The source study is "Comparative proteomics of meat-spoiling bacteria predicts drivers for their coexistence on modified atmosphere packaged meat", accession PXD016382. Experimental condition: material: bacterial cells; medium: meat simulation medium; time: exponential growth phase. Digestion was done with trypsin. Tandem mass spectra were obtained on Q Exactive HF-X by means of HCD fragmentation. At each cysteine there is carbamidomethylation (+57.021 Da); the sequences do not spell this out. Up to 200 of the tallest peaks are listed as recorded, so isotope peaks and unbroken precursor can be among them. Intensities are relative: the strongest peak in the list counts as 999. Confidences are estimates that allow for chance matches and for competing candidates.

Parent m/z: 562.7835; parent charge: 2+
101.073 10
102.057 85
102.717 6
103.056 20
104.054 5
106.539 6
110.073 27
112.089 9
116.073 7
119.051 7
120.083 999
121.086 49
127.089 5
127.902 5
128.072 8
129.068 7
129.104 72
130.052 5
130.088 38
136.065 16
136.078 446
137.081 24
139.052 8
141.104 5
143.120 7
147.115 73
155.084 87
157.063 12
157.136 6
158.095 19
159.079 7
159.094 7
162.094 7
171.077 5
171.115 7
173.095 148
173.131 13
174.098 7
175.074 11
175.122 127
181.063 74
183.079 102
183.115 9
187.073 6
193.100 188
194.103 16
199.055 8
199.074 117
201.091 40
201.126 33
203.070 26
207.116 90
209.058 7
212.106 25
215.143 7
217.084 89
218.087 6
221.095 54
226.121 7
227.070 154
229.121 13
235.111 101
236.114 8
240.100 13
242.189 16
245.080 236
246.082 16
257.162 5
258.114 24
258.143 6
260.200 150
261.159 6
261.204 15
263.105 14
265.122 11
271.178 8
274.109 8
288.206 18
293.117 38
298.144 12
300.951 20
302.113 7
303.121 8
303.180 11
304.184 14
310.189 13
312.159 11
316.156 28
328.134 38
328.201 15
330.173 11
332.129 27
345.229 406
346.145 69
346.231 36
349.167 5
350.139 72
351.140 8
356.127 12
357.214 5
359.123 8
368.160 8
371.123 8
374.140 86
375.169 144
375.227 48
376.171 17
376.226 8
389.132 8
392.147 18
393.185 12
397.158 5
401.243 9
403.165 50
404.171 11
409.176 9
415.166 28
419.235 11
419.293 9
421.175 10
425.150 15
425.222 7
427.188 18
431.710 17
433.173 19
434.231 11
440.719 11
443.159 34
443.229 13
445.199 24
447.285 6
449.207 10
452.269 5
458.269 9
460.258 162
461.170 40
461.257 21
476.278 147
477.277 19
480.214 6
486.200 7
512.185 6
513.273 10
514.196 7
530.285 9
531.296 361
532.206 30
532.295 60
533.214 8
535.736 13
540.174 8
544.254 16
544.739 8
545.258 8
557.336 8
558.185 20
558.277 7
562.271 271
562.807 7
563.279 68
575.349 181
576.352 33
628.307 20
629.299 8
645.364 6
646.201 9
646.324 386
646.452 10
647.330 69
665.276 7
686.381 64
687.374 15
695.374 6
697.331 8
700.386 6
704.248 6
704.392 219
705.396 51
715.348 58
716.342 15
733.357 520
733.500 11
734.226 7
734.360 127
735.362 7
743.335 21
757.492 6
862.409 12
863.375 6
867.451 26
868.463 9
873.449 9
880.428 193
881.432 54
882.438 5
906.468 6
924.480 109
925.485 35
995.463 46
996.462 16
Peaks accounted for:
mz,ion
147.115,y1
260.200,y2
375.227,y3
476.278,y4
575.349,y5
704.392,y6
867.451,y7
434.231,y7^2
924.480,y8
201.091,b2
258.114,b3
421.175,b4
129.104,y1-H2O
130.088,y1-NH3
242.189,y2-H2O
357.214,y3-H2O
458.269,y4-H2O
557.336,y5-H2O
686.381,y6-H2O
906.468,y8-H2O
183.079,b2-H2O
240.100,b3-H2O
403.165,b4-H2O
532.206,b5-H2O
102.057,a1
173.095,a2
393.185,a4
298.144,internal VTD-H2O
312.159,internal EVT-H2O
316.156,internal VTD
330.173,internal EVT
332.129,internal GYE-H2O
350.139,internal GYE
445.199,internal EVTD
449.207,internal GYEV
136.078,Y immonium
137.081,Y immonium iso1
174.098,a2 iso1
261.204,y2 iso1
351.140,internal GYE iso1
376.226,y3 iso1
404.171,b4-H2O iso1
477.277,y4 iso1
533.214,b5-H2O iso1
576.352,y5 iso1
705.396,y6 iso1
925.485,y8 iso1
Interpretation: EAGYEVTDLK (secure)
Modified residues: none | Elemental formula: C49H77N11O19 | Monoisotopic mass: 1123.5397 Da | Precursor mass error: +11.3 ppm | Intensity explained: 27% | Bonds covered: 8 of 9
Likely co-fragmented peptide: EDFSDADGLR (2+), giving y1 175.122, b2 245.080, y2 288.206, y3 345.229, b3 392.147, y4 460.258, y5 531.296, y6 646.324, y7 733.357, y8 880.428, y9 995.463